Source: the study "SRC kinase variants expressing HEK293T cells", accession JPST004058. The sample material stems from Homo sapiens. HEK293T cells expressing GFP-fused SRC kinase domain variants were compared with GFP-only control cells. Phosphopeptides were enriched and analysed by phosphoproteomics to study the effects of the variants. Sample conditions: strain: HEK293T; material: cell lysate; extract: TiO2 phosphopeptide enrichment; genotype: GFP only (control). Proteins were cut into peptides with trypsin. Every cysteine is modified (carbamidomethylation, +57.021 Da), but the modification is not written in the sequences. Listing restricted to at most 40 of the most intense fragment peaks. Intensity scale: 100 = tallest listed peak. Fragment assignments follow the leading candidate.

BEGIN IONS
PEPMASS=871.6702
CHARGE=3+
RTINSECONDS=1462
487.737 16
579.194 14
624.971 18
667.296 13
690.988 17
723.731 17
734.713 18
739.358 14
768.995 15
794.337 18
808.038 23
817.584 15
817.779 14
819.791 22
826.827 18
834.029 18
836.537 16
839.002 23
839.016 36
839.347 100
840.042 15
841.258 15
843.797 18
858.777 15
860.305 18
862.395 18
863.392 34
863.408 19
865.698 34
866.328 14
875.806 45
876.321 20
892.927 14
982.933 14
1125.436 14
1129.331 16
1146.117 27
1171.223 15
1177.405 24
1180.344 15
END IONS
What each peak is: {"y16-H3PO4²⁺": 826.83, "p-H3PO4³⁺": 839.02, "p-H3PO4³⁺+i": 839.35, "b7": 863.39, "y16²⁺": 875.81, "y20²⁺": 1125.44, "b21²⁺": 1177.41}
Putative IDs:
  FTDKDQQPS[Phospho]GS[Phospho]EGEDDDAEAALK	about even